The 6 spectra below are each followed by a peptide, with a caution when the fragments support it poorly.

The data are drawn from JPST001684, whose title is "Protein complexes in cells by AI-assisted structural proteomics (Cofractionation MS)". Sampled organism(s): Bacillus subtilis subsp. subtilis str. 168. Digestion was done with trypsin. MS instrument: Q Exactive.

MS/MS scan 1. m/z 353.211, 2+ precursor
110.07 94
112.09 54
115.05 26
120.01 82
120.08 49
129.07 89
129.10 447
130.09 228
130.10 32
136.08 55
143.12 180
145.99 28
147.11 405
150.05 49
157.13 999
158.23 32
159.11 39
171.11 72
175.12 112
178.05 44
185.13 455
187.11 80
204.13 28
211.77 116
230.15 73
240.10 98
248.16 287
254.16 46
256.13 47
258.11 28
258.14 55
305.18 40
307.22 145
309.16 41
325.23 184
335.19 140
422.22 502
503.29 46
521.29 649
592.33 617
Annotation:
147.11	y1
248.16	y2
335.19	y3
422.22	y4
521.29	y5
592.33	y6
185.13	b2
129.10	y1-H2O
130.09	y1-NH3
230.15	y2-H2O
503.29	y5-H2O
157.13	a2
143.12	internal AV-CO
159.11	internal VS-CO
171.11	internal AV
187.11	internal VS
258.14	internal AVS
Call: LAVSSTK
Confidence: 98%
Formula: C30H56N8O11; Theoretical neutral mass: 704.4069 Da; Bond coverage: 6 of 6; Protein: 3-oxoacyl-[acyl-carrier-protein] synthase 2 (fabF, O34340); Residues: 329-335

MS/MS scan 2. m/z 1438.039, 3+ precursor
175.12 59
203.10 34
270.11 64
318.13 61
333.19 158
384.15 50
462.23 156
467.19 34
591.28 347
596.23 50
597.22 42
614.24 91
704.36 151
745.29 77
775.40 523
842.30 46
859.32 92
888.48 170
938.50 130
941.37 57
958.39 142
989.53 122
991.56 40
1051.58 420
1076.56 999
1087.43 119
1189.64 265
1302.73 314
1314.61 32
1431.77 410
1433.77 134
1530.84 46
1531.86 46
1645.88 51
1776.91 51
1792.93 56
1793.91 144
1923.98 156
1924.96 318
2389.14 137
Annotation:
175.12	y1
333.19	y3
462.23	y4
591.28	y5
704.36	y6
775.40	y7
888.48	y8
989.53	y9
1076.56	y10
1189.64	y11
1302.73	y12
1431.77	y13
1530.84	y14
2389.14	y22
203.10	b2
318.13	b3
938.50	b9
1051.58	b10
1433.77	b14
1792.93	b17
1923.98	b18
270.11	internal PGD
384.15	internal PGDN
614.24	internal PGDNTE
1531.86	y14 isotope
1924.96	b18 isotope
Call: TTDVTGIIHLPEGVEMVMPGDNTEMNVELISTIAIEEGTR
Confidence: 99%
Formula: C183H303N47O66S3; Theoretical neutral mass: 4311.0960 Da; Bond coverage: 20 of 39; Protein: Elongation factor Tu (tuf, P33166); Residues: 337-376

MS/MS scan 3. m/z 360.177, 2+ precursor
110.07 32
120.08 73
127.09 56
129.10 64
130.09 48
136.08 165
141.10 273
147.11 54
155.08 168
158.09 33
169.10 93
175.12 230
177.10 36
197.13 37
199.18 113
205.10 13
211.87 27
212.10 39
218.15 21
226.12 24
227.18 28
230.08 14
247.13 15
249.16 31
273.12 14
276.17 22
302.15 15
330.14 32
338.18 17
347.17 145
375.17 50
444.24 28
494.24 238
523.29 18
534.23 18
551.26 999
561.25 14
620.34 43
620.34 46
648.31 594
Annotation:
175.12	y1
347.17	y3
494.24	y4
551.26	y5
648.31	y6
169.10	b2
226.12	b3
158.09	y1-NH3
273.12	y2-NH3
330.14	y3-NH3
534.23	y5-NH3
141.10	a2
127.09	internal PG-CO
155.08	internal PG
177.10	internal GF-CO
205.10	internal GF
302.15	internal PGF
120.08	F immonium
Call: APGFGDR
Confidence: 90%
Formula: C31H46N10O10; Theoretical neutral mass: 718.3398 Da; Bond coverage: 5 of 6; Protein: Chaperonin GroEL (groEL, P28598); Residues: 276-282

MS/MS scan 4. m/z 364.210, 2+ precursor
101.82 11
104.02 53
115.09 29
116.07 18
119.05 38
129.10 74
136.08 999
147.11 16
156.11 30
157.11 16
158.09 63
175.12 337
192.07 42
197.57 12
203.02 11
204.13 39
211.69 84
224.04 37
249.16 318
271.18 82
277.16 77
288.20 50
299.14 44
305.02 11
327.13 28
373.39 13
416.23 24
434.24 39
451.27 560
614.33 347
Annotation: no assignments
Call: no peptide assigned

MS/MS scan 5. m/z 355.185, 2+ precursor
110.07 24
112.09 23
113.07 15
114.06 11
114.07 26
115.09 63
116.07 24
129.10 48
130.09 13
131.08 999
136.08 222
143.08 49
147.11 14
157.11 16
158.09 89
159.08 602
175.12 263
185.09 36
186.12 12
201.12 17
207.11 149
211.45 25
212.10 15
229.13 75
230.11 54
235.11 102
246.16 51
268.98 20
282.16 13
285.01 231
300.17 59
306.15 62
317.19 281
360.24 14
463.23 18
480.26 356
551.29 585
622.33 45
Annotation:
175.12	y1
246.16	y2
317.19	y3
480.26	y4
551.29	y5
622.33	y6
159.08	b2
230.11	b3
157.11	y1-H2O
158.09	y1-NH3
229.13	y2-NH3
300.17	y3-NH3
463.23	y4-NH3
212.10	b3-H2O
131.08	a2
115.09	internal AA-CO
143.08	internal AA
207.11	internal AY-CO
235.11	internal AY
306.15	internal AAY
112.09	R-NH3 immonium
136.08	Y immonium
Call: SAAYAAR
Confidence: 98%
Formula: C30H48N10O10; Theoretical neutral mass: 708.3555 Da; Bond coverage: 6 of 6; Protein: S-adenosylmethionine synthase (metK, P54419); Residues: 288-294

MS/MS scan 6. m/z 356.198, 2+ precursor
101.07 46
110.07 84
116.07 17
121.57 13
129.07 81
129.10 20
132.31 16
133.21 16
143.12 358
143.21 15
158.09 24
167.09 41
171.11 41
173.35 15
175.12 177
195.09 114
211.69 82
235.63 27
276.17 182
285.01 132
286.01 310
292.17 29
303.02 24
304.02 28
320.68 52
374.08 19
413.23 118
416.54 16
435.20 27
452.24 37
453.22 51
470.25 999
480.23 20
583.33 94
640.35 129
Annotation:
175.12	y1
276.17	y2
413.23	y3
470.25	y4
235.63	y4++
583.33	y5
292.17	y5++
640.35	y6
320.68	y6++
129.07	b2
158.09	y1-NH3
452.24	y4-H2O
453.22	y4-NH3
101.07	a2
143.12	internal GI-CO
167.09	internal GH-CO
171.11	internal GI
195.09	internal GH
110.07	H immonium
Call: AGIGHTR
Confidence: 98%
Formula: C29H50N12O9; Theoretical neutral mass: 710.3824 Da; Bond coverage: 6 of 6; Protein: Glutamine--fructose-6-phosphate aminotransferase [isomerizing] (glmS, P0CI73); Residues: 66-72